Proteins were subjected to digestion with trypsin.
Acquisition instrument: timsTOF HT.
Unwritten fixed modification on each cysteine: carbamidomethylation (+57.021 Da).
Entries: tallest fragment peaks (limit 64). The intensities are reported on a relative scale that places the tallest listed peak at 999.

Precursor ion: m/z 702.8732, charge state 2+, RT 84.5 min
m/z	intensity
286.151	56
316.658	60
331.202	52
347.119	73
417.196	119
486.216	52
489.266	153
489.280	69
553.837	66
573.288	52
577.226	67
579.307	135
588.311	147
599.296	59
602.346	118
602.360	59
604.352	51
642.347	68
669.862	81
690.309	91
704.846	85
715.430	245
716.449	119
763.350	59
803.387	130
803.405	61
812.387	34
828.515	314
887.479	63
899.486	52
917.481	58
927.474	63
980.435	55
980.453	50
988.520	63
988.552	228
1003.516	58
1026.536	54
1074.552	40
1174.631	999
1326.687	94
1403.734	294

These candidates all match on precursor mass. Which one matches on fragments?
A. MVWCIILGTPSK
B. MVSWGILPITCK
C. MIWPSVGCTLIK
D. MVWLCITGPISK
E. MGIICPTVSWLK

Candidate A, MVWCIILGTPSK.

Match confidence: 99%
Assigned peaks:
mz,ion
1174.631,y10
828.515,y8
715.430,y7
988.552,y9
489.266,y5
579.307,y10-NH3(2+)
803.387,b6
417.196,b3
602.346,y6
690.309,b5
347.119,internal WC
577.226,b4
331.202,y3
573.288,internal WCII
1074.552,b9